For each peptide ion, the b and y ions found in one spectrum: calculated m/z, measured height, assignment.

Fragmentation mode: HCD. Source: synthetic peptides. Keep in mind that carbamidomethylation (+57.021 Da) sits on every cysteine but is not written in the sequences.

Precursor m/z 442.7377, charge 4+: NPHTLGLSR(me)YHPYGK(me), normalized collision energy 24
212.103 (rel. 40) b2
218.150 (rel. 50) y2
239.637 (rel. 999) y4++
349.162 (rel. 20) b3
381.213 (rel. 140) y3
383.545 (rel. 30) y9+++
402.552 (rel. 10) y10+++
430.895 (rel. 60) b11+++
440.247 (rel. 60) y11+++
473.930 (rel. 200) y12+++
478.266 (rel. 210) y4
518.272 (rel. 60) y8++
519.616 (rel. 579) y13+++
551.967 (rel. 130) y14+++
574.814 (rel. 40) y9++
577.309 (rel. 50) b10++
603.325 (rel. 240) y10++
645.839 (rel. 180) b11++
659.867 (rel. 80) y11++
710.391 (rel. 60) y12++

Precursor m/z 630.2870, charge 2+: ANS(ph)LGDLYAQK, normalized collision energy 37
147.113 (rel. 370) y1
186.087 (rel. 280) b2
275.171 (rel. 250) y2
346.208 (rel. 589) y3
353.086 (rel. 110) b3
509.272 (rel. 430) y4
622.356 (rel. 320) y5
737.383 (rel. 200) y6
794.404 (rel. 999) y7
907.488 (rel. 150) y8
1074.487 (rel. 20) y9

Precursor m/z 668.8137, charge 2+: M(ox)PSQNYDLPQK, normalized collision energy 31
147.113 (rel. 130) y1
245.095 (rel. 200) b2
275.171 (rel. 80) y2
332.127 (rel. 40) b3
372.224 (rel. 999) y3
460.186 (rel. 10) b4
485.308 (rel. 330) y4
574.229 (rel. 20) b5
595.296 (rel. 130) y10++
600.335 (rel. 130) y5
737.292 (rel. 10) b6
763.398 (rel. 120) y6
852.319 (rel. 100) b7
877.441 (rel. 180) y7
965.403 (rel. 70) b8
1005.500 (rel. 90) y8
1092.532 (rel. 170) y9
1189.585 (rel. 70) y10

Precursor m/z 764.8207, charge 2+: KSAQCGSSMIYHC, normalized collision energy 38
179.048 (rel. 330) y1
216.134 (rel. 60) b2
287.171 (rel. 50) b3
316.107 (rel. 999) y2
415.230 (rel. 40) b4
479.171 (rel. 260) y3
575.261 (rel. 20) b5
592.255 (rel. 50) y4
632.282 (rel. 30) b6
719.314 (rel. 30) b7
723.295 (rel. 30) y5
806.346 (rel. 80) b8
810.327 (rel. 20) y6
897.359 (rel. 10) y7
937.387 (rel. 150) b9
954.381 (rel. 40) y8
1050.471 (rel. 80) b10
1114.411 (rel. 40) y9
1213.534 (rel. 30) b11
1313.507 (rel. 10) y11
1400.539 (rel. 20) y12

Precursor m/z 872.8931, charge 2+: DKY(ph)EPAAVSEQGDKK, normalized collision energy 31
147.113 (rel. 70) y1
244.129 (rel. 120) b2
275.208 (rel. 260) y2
390.235 (rel. 20) y3
447.256 (rel. 70) y4
487.159 (rel. 280) b3
565.296 (rel. 40) y11++
575.315 (rel. 90) y5
616.201 (rel. 579) b4
704.357 (rel. 80) y6
751.332 (rel. 180) y13++
784.291 (rel. 160) b6
791.389 (rel. 490) y7
799.840 (rel. 30) b14++
815.380 (rel. 360) y14++
890.458 (rel. 260) y8
954.397 (rel. 240) b8
961.495 (rel. 220) y9
1032.532 (rel. 40) y10
1129.585 (rel. 999) y11
1170.471 (rel. 70) b10
1258.627 (rel. 220) y12
1298.530 (rel. 30) b11
1470.578 (rel. 170) b13
1501.657 (rel. 120) y13

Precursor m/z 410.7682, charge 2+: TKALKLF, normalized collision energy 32
166.086 (rel. 999) y1
230.150 (rel. 360) b2
279.170 (rel. 160) y2
301.187 (rel. 170) b3
328.229 (rel. 50) b6++
360.244 (rel. 250) y6++
407.265 (rel. 450) y3
414.271 (rel. 160) b4
520.349 (rel. 120) y4
542.366 (rel. 70) b5
591.386 (rel. 460) y5
655.450 (rel. 80) b6
719.481 (rel. 90) y6

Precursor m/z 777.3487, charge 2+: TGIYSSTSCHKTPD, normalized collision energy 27
159.076 (rel. 70) b2
231.098 (rel. 999) y2
272.160 (rel. 390) b3
332.145 (rel. 270) y3
435.224 (rel. 90) b4
560.240 (rel. 80) y10++
641.772 (rel. 539) y11++
662.304 (rel. 330) b12++
698.314 (rel. 160) y12++
710.830 (rel. 110) b13++
1032.442 (rel. 180) y9
1119.474 (rel. 230) y10
1222.552 (rel. 200) b11
1282.537 (rel. 190) y11
1323.600 (rel. 310) b12

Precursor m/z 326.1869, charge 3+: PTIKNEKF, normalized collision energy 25
166.086 (rel. 390) y1
199.108 (rel. 260) b2
220.647 (rel. 50) b4++
277.668 (rel. 20) b5++
294.181 (rel. 320) y2
312.192 (rel. 70) b3
333.184 (rel. 180) y5++
342.190 (rel. 30) b6++
389.727 (rel. 320) y6++
406.237 (rel. 110) b7++
423.224 (rel. 160) y3
440.250 (rel. 999) y7++
537.267 (rel. 320) y4
665.362 (rel. 689) y5
683.372 (rel. 30) b6
778.446 (rel. 30) y6

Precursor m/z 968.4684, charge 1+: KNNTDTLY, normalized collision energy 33
243.145 (rel. 310) b2
357.188 (rel. 290) b3
458.236 (rel. 230) b4
573.263 (rel. 999) b5
674.310 (rel. 470) b6
787.394 (rel. 879) b7

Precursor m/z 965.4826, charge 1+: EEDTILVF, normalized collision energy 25
166.086 (rel. 30) y1
259.092 (rel. 50) b2
265.155 (rel. 40) y2
374.119 (rel. 160) b3
475.167 (rel. 380) b4
588.251 (rel. 889) b5
701.335 (rel. 999) b6
800.404 (rel. 519) b7